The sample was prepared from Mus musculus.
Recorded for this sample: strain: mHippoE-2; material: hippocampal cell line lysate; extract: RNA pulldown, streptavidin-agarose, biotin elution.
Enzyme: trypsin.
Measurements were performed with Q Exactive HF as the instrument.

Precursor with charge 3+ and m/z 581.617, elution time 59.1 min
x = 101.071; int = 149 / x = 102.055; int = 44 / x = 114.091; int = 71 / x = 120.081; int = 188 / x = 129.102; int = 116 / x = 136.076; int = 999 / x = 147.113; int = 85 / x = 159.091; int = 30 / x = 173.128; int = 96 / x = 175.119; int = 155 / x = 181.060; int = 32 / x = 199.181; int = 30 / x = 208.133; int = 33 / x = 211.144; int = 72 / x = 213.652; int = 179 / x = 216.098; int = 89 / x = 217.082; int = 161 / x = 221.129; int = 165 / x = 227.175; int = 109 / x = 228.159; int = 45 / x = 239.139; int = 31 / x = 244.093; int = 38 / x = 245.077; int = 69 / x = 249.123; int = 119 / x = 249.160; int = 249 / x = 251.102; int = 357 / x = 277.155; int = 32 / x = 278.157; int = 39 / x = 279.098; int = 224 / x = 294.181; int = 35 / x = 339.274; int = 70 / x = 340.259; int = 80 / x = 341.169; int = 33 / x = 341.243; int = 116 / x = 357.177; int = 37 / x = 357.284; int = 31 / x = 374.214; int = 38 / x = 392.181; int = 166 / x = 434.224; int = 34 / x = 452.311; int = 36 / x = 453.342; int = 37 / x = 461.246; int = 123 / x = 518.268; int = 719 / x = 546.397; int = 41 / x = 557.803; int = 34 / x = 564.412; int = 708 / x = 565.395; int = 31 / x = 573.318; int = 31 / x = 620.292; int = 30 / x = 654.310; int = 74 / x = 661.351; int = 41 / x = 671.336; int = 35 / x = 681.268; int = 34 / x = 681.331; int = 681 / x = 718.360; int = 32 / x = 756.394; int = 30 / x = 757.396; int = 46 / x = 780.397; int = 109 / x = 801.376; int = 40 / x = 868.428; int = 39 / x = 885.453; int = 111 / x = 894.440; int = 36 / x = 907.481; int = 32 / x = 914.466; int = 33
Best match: N(deam)YILDQTNVYGSAQR (prob. 98%)
Share of listed intensity explained: 56%
Bond coverage: 10 of 14
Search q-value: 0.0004
Organism: Mus musculus
Observed mass: 1741.829 Da
Peak identities: 175.119 is y1 | 374.214 is y3 | 461.246 is y4 | 518.268 is y5 | 681.331 is y6 | 341.169 is y6++ | 780.397 is y7 | 894.440 is y8 | 279.098 is b2 | 392.181 is b3 | 620.292 is b5 | 251.102 is a2 | 199.181 is internal IL-CO | 216.098 is internal TN | 227.175 is internal IL | 244.093 is internal DQ | 249.160 is internal YI-CO | 277.155 is internal YI | 357.177 is internal LDQ | 101.071 is Imm-Q | 136.076 is Imm-Y